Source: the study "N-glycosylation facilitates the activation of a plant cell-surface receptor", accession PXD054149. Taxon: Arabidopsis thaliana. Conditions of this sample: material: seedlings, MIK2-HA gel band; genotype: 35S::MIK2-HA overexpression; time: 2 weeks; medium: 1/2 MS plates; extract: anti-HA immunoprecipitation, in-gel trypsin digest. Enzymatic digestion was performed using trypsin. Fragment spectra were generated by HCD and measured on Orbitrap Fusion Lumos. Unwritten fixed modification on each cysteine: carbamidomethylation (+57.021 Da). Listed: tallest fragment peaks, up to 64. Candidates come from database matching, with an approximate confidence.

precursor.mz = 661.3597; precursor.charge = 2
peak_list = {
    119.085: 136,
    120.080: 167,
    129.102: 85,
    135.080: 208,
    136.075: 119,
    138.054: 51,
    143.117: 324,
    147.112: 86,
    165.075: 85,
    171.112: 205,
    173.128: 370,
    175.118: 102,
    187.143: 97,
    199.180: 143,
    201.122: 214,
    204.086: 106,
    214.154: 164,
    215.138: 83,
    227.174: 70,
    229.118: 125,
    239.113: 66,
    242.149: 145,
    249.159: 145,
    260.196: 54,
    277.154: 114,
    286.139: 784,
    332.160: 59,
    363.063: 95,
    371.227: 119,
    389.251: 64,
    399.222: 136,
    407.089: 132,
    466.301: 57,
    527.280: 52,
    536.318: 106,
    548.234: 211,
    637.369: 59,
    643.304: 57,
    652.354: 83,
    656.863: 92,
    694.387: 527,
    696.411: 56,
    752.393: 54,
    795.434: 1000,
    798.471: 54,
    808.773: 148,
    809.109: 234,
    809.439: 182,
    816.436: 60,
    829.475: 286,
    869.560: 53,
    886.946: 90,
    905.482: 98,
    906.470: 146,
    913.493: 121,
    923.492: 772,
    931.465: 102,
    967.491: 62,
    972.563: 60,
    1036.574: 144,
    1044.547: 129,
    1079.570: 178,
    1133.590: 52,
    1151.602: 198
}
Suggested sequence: GLDLQTGTFTLR, confident
Modifications: none; Theoretical neutral mass: 1320.7038 Da; Intensity explained: 57%; Cleavages seen: 9 of 11; Precursor neutral mass: 1320.705 Da; Residues the ladder does not order: G1-L2, T10-L11
Identified fragments: 175.118 -> y1 +R | 389.251 -> y3 +TL | 536.318 -> y4 +F | 637.369 -> y5 +T | 694.387 -> y6 +G | 795.434 -> y7 +T | 923.492 -> y8 +Q | 1036.574 -> y9 +L | 1151.602 -> y10 +D | 171.112 -> b2 +GL | 286.139 -> b3 +D | 399.222 -> b4 +L | 527.280 -> b5 +Q | 905.482 -> y8-H2O | 906.470 -> y8-NH3 | 1133.590 -> y10-H2O | 143.117 -> a2 | 371.227 -> a4 | 652.354 -> precursor-H2O^2 | 187.143 -> internal TL-CO | 201.122 -> internal LD-CO | 214.154 -> internal LQ-CO | 215.138 -> internal TL | 229.118 -> internal LD | 242.149 -> internal LQ | 120.080 -> F immonium